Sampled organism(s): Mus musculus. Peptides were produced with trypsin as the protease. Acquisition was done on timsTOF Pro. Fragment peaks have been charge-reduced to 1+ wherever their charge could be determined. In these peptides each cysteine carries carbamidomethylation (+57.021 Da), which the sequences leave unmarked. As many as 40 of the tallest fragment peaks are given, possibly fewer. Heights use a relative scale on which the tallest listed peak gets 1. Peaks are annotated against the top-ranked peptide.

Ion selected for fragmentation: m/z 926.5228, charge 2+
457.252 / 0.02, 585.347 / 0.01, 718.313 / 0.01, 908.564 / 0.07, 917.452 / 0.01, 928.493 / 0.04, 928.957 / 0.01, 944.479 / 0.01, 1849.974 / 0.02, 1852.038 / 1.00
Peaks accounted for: {"y4": 457.252, "y5": 585.347, "b5": 718.313, "y8": 908.564, "b7": 944.479, "precursor": 1852.038}
Suggested sequence: DVCK[hydroxyisobutyryl]ELLPLIKPQGR
Certainty: unlikely, 35%
Runners-up: something unlisted [likely, 65%]
Measured neutral mass: 1851.031 Da